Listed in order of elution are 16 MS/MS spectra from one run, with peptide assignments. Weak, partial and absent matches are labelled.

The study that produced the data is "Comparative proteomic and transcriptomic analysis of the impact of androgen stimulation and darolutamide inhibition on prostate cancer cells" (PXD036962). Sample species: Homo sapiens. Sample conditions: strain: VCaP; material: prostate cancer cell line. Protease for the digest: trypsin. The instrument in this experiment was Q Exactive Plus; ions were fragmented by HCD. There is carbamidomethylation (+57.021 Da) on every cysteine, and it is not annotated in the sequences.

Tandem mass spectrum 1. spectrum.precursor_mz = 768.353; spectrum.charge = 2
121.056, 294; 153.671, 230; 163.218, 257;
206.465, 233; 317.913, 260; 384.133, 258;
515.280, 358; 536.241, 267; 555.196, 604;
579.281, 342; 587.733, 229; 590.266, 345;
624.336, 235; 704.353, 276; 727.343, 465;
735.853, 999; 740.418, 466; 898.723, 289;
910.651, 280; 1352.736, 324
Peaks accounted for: nothing assigned
Ranking: not identified

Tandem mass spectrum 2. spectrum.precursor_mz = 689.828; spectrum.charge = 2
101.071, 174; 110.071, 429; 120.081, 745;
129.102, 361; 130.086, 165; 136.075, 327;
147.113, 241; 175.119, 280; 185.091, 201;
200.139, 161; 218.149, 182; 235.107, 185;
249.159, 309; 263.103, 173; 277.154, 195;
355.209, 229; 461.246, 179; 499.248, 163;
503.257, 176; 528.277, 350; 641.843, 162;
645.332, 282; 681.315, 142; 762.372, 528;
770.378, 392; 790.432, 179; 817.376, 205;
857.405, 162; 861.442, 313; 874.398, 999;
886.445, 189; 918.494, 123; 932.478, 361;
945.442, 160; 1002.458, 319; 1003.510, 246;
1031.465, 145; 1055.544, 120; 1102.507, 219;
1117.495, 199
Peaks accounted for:
mz,ion
175.119,y1 +R
461.246,y4 +TGQ
770.378,y7 +PPD
857.405,y8 +S
1031.465,y10 +SS
1102.507,y11 +A
277.154,b2 +IY
249.159,a2
681.315,precursor-17^2
101.071,immonium Q
136.075,immonium Y
Ranking:
* IYASSSPPDTGQR: 75%
* something else: 25%
Likely interfering peptide: TTTAAAVASTGPSSR, 2+, precursor 689.35. Ions: y5 503.257, y8 762.372, y9 861.442, y10 932.478, y11 1003.510

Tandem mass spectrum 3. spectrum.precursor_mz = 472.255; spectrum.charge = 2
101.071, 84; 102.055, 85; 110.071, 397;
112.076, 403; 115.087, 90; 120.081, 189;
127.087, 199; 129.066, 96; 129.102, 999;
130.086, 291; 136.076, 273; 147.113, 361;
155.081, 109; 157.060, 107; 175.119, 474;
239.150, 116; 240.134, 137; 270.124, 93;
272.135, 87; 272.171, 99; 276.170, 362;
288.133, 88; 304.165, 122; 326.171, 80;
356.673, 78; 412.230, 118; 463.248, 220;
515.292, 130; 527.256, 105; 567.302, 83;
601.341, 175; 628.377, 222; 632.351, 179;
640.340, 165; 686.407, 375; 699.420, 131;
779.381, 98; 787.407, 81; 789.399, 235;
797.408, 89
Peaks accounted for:
mz,ion
147.113,y1 +K
515.292,y4 +RPD
628.377,y5 +I
797.408,b6
129.102,y1-18
130.086,y1-17
567.302,b4-18
779.381,b6-18
102.055,a1
288.133,a2
463.248,precursor-18^2
Ranking:
* EWIRPDK: 75%
* something else: 25%

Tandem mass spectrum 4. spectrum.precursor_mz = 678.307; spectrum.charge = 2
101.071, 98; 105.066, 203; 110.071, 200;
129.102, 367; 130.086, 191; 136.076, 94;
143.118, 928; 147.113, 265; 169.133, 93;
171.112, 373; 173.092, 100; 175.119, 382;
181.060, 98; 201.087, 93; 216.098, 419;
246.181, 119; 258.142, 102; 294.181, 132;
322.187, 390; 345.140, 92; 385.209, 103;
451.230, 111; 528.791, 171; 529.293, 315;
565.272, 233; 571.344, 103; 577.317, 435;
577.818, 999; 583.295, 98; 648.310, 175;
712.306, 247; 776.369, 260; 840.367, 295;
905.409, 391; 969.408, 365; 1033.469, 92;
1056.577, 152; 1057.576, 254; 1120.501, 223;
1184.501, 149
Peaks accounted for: nothing assigned
Ranking: unassigned

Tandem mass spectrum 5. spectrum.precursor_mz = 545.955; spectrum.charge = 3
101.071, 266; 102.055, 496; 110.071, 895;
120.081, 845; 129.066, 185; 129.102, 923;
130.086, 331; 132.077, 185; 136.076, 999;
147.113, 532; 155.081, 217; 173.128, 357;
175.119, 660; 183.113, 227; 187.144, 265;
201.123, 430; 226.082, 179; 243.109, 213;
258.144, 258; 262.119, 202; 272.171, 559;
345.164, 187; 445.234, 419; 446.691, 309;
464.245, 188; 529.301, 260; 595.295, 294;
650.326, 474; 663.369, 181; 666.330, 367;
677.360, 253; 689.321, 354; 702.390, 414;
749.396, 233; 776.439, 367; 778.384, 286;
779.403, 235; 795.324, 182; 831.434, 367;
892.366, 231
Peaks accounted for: nothing assigned
Ranking: none found

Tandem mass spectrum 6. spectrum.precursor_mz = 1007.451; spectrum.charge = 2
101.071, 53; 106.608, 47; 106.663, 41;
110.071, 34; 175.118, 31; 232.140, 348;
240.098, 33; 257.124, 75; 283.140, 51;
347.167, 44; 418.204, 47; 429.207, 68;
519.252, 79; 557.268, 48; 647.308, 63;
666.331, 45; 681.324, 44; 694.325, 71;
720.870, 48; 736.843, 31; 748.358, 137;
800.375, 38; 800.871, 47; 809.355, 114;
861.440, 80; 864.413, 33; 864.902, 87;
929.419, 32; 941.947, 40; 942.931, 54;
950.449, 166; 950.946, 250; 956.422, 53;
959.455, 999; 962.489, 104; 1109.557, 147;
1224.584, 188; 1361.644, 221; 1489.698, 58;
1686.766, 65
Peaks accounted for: nothing assigned
Ranking: unassigned

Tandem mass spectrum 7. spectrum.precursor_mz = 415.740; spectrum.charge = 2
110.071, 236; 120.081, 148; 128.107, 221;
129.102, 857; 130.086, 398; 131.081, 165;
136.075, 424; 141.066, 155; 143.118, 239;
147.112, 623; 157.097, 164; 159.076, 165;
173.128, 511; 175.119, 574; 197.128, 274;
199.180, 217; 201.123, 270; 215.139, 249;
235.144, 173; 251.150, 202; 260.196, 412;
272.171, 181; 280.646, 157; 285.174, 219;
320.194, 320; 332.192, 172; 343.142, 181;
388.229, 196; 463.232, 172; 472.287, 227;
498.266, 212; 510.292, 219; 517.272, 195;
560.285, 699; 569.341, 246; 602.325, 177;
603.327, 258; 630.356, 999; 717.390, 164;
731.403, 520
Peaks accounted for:
mz,ion
175.119,y1 +R
630.356,y6
731.403,y7 +T
201.123,b2 +VT
173.128,a2
Ranking:
* VTGGLLDR: 50%
* something else: 50%

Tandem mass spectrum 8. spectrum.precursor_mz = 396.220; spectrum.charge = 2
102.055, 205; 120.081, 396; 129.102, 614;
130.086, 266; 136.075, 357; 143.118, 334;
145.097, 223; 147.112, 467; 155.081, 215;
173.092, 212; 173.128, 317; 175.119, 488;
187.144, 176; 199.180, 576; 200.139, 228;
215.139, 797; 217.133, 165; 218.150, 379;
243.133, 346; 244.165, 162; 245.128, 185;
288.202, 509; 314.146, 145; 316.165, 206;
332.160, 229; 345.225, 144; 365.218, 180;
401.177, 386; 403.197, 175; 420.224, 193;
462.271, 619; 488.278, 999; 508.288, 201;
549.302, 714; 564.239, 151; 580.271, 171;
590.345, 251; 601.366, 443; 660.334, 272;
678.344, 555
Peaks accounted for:
mz,ion
147.112,y1 +K
218.150,y2 +A
365.218,y3 +F
462.271,y4 +P
549.302,y5 +S
678.344,y6 +E
243.133,b2 +IE
129.102,y1-18
130.086,y1-17
200.139,y2-18
660.334,y6-18
215.139,a2
316.165,internal PFA
332.160,internal SPF
403.197,internal SPFA
102.055,immonium E
120.081,immonium F
Ranking:
* IESPFAK: 98%
Mods: none
Species: Homo sapiens

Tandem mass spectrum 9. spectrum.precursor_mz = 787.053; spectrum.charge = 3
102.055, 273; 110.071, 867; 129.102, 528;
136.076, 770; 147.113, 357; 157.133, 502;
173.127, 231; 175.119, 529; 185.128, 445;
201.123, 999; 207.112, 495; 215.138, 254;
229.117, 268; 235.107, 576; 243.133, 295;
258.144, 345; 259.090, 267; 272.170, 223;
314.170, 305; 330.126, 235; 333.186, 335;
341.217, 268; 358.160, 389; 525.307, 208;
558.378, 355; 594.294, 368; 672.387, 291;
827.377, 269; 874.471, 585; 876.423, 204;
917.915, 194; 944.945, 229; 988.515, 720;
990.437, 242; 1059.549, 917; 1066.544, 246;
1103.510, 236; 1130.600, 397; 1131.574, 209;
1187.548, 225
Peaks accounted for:
mz,ion
147.113,y1 +K
525.307,y4 +HIQ
876.423,y15^2
944.945,y16^2 +H
229.117,b2 +DI
358.160,b3 +E
917.915,b16^2
129.102,y1-18
258.144,y2-17
201.123,a2
102.055,immonium E
110.071,immonium H
Ranking:
* DIELHLESSSHQETLDHIQK: 85%
* something else: 15%
Mods: none
Species: Homo sapiens
Likely interfering peptide: ALEEAANSGGLNLSAR, 2+, precursor 786.91. Ions: y1 175.119, b2 185.128, b3 314.170, y3 333.186, y9 874.471, y11 1059.549

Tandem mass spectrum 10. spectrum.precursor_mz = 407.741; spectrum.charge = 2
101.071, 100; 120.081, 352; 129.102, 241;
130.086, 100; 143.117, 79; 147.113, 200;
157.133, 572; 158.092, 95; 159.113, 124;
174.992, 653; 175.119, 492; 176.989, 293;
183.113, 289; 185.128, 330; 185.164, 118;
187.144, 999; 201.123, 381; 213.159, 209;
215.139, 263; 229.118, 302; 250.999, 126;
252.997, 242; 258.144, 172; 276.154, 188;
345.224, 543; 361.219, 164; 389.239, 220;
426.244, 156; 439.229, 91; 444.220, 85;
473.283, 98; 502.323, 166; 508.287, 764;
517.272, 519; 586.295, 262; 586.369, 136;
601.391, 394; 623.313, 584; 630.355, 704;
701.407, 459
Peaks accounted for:
mz,ion
175.119,y1 +R
345.224,y3 +GI
473.283,y4 +Q
586.369,y5 +L
229.118,b2 +LD
158.092,y1-17
201.123,a2
101.071,immonium Q
Ranking:
* LDLQGIR: 80%
* VEQLAVR: 5%
* something else: 15%
Different peptides fit this precursor.

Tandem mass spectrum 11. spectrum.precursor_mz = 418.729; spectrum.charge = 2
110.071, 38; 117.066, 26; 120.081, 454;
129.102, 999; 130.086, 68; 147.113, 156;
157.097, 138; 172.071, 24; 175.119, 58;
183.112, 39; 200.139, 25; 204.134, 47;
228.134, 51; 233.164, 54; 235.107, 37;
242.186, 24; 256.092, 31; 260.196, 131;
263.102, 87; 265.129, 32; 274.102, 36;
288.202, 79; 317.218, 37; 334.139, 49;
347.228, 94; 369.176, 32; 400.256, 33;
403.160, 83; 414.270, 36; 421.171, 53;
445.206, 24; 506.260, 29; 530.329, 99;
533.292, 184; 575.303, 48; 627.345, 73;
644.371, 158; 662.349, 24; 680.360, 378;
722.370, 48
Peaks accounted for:
mz,ion
147.113,y1 +K
260.196,y2 +L
347.228,y3 +S
533.292,y5 +DA
680.360,y6 +F
157.097,b2 +GV
130.086,y1-17
242.186,y2-18
400.256,y4-18
662.349,y6-18
129.102,a2
235.107,internal FD-28
256.092,internal DAS-18
263.102,internal FD
274.102,internal DAS
334.139,internal FDA
421.171,internal FDAS
120.081,immonium F
Ranking:
* GVFDASLK: 90%
Mods: none
Species: Homo sapiens

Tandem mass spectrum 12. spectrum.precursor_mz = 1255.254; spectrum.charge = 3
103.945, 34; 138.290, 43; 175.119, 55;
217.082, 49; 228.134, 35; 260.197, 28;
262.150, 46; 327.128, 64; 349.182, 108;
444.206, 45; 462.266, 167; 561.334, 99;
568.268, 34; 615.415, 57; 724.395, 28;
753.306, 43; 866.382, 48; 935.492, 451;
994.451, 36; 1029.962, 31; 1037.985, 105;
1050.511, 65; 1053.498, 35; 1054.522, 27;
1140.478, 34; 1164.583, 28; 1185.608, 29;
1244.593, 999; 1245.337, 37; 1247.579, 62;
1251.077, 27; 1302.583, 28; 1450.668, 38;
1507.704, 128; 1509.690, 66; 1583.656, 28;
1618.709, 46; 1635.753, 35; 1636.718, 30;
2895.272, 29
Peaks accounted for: nothing assigned
Ranking: unassigned

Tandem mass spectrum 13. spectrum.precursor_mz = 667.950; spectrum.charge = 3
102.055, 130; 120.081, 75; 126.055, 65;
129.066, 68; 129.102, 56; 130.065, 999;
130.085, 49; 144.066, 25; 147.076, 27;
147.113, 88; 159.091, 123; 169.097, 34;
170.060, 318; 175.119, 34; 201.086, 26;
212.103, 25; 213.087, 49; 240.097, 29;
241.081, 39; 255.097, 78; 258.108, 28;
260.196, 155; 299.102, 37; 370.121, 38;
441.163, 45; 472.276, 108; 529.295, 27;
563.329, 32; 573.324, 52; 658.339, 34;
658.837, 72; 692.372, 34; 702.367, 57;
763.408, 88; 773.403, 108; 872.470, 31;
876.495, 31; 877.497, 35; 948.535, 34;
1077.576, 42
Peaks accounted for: nothing assigned
Ranking: unknown

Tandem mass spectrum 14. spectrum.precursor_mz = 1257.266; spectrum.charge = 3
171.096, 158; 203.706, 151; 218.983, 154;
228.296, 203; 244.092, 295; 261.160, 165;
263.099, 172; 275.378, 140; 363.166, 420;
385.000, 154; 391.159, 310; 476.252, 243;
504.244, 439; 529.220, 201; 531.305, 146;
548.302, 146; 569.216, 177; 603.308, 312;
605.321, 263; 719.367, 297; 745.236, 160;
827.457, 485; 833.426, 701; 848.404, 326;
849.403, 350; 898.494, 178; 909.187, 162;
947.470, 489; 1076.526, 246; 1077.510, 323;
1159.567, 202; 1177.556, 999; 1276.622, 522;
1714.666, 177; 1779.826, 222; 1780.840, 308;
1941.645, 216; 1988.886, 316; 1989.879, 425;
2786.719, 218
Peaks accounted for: nothing assigned
Ranking: not identified

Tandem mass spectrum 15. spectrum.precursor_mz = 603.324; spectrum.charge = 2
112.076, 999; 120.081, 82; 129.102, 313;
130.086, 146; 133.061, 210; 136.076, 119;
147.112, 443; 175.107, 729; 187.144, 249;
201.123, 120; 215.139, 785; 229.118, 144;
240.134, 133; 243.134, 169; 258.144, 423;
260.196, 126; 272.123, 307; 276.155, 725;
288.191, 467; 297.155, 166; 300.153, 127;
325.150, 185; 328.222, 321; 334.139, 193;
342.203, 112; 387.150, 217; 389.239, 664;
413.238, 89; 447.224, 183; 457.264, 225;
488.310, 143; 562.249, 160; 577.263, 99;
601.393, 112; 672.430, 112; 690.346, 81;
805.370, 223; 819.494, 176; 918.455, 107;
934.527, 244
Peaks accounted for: nothing assigned
Ranking: unassigned

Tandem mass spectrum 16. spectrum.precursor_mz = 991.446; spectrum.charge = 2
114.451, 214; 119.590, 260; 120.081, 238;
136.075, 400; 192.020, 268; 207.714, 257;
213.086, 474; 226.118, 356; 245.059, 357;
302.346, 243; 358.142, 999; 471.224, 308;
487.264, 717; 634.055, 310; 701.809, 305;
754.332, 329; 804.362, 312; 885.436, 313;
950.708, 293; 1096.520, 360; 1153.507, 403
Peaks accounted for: nothing assigned
Ranking: unknown